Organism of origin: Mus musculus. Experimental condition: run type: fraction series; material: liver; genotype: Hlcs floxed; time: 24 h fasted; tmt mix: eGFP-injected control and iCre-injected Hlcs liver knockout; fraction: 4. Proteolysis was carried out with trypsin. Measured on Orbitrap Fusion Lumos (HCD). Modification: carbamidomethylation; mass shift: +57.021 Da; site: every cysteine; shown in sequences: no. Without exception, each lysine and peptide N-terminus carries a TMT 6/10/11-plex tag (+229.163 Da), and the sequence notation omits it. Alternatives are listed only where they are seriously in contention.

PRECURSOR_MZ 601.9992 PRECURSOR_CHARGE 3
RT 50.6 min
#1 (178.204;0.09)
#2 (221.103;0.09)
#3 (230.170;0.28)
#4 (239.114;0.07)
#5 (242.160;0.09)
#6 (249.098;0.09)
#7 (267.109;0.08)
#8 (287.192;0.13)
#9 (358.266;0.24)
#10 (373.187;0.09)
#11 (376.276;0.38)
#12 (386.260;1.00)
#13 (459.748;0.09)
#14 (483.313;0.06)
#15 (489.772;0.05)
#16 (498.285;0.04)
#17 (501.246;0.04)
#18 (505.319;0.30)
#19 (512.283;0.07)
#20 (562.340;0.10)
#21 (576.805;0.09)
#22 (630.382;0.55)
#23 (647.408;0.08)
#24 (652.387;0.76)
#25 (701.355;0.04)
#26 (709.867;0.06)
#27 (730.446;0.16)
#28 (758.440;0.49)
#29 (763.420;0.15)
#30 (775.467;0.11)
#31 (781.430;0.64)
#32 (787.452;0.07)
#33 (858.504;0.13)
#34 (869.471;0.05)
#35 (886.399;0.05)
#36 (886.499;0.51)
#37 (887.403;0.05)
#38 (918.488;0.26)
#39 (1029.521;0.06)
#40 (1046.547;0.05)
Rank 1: GVPFQQHEFEK
How sure: very high
Close rivals: n/a
Mods: only the fixed ones | Molecular formula: C78[13C]8H128N18[15N]2O22 | Theoretical neutral mass: 1802.9721 Da | Error: +2.0 ppm | Explained intensity: 90% | Cleavages seen: 10 of 10 | Protein match: Alpha-N-acetylglucosaminidase (Naglu, O88325) | Residues the ladder does not order: none
Labelled peaks:
#1 (178.204;0.09) "unassigned"
#2 (221.103;0.09) "unassigned"
#3 (230.170;0.28) "tag ion"
#4 (239.114;0.07) "int. HE-CO"
#5 (242.160;0.09) "unassigned"
#6 (249.098;0.09) "int. HE-H2O"
#7 (267.109;0.08) "int. HE"
#8 (287.192;0.13) "b1"
#9 (358.266;0.24) "a2"
#10 (373.187;0.09) "int. PFQ"
#11 (376.276;0.38) "y1"
#12 (386.260;1.00) "b2"
#13 (459.748;0.09) "y5²⁺"
#14 (483.313;0.06) "b3"
#15 (489.772;0.05) "unassigned"
#16 (498.285;0.04) "unassigned"
#17 (501.246;0.04) "int. PFQQ"
#18 (505.319;0.30) "y2"
#19 (512.283;0.07) "b7²⁺"
#20 (562.340;0.10) "unassigned"
#21 (576.805;0.09) "b8²⁺"
#22 (630.382;0.55) "b4"
#23 (647.408;0.08) "unassigned"
#24 (652.387;0.76) "y3"
#25 (701.355;0.04) "y9-NH3²⁺"
#26 (709.867;0.06) "y9²⁺"
#27 (730.446;0.16) "a5"
#28 (758.440;0.49) "b5"
#29 (763.420;0.15) "y4-H2O"
#30 (775.467;0.11) "unassigned"
#31 (781.430;0.64) "y4"
#32 (787.452;0.07) "unassigned"
#33 (858.504;0.13) "a6"
#34 (869.471;0.05) "b6-NH3"
#35 (886.399;0.05) "unassigned"
#36 (886.499;0.51) "b6"
#37 (887.403;0.05) "unassigned"
#38 (918.488;0.26) "y5"
#39 (1029.521;0.06) "y6-NH3"
#40 (1046.547;0.05) "y6"